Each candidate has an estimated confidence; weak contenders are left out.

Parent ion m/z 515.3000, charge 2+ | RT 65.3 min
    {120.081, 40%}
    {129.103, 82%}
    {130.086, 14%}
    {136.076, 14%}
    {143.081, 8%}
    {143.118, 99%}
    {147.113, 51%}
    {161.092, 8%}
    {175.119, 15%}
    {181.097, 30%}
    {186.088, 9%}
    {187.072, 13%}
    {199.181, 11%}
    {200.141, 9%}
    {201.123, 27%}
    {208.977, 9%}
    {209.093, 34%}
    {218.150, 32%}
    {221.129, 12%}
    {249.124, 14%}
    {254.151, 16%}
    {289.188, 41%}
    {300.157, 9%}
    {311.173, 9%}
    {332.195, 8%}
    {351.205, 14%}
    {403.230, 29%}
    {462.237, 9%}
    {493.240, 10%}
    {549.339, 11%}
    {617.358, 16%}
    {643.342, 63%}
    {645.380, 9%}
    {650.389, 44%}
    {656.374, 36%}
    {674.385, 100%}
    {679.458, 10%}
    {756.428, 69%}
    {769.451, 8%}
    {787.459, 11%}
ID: ELIGTLNAAK (99%)
Molecular formula: C45H80N12O15; Calculated mass: 1028.5866 Da; Precursor mass error: -1.1 ppm; Backbone bonds with an ion: 6 of 9; From protein: Triosephosphate isomerase (TPI1, P60174); Taxon: Homo sapiens; Observed mass: 1028.585 Da
Annotated peaks: {"674.385": "y7", "129.103": "y1-18", "147.113": "y1", "289.188": "y3", "656.374": "y7-18", "218.150": "y2", "403.230": "y4", "201.123": "y2-17", "617.358": "y6", "130.086": "y1-17", "200.141": "y2-18", "769.451": "y8-18"}

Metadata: The material is from Homo sapiens. Method used for fragmentation: HCD.